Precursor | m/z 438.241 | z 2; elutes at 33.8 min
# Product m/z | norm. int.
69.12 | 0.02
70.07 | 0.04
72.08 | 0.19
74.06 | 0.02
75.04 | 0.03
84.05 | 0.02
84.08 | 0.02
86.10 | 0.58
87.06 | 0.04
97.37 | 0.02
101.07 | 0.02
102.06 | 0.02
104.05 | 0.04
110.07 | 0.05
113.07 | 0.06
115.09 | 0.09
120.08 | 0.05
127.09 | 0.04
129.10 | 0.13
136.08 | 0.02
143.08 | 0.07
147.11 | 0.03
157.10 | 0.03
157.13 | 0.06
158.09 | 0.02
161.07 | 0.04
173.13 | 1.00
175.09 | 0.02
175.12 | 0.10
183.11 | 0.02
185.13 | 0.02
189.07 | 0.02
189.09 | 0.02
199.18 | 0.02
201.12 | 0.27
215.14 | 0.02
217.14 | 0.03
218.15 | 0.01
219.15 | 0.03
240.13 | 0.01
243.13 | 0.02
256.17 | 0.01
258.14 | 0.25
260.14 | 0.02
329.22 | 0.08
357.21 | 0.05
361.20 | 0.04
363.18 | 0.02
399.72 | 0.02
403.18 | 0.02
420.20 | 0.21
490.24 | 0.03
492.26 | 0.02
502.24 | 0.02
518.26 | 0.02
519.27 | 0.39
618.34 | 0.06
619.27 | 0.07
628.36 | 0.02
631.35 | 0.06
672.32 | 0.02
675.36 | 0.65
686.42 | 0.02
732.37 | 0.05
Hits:
1. SLGVVGGMR (prob. 99%)
Chemical formula: C36H66N12O11S
Intensity explained: 77%
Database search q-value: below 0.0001
Taxon: Paracoccus denitrificans
Observed mass: 874.467 Da
Annotated peaks: 173.13 (a2) | 675.36 (y7) | 86.10 (Imm-L/I) | 519.27 (y5) | 201.12 (b2) | 258.14 (b3) | 420.20 (y4) | 72.08 (Imm-V) | 129.10 (internal-GV-CO) | 175.12 (y1) | 329.22 (a4) | 618.34 (y6) | 357.21 (b4) | 104.05 (Imm-M) | 161.07 (internal-GM-CO) | 157.10 (internal-GV) | 189.07 (internal-GM) | 403.18 (y4-NH3) | 158.09 (y1-NH3) | 363.18 (y3) | 183.11 (b2-H2O) | 260.14 (y5^2) | 502.24 (y5-NH3) | 240.13 (b3-H2O) | 256.17 (internal-GVV)

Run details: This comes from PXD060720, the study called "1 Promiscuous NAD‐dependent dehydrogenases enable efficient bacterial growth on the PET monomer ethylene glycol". The specimen is from Paracoccus denitrificans SD1. Recorded for this sample: material: cells. Protease for the digest: trypsin. Spectra were acquired by HCD fragmentation; the instrument was Orbitrap Exploris 480.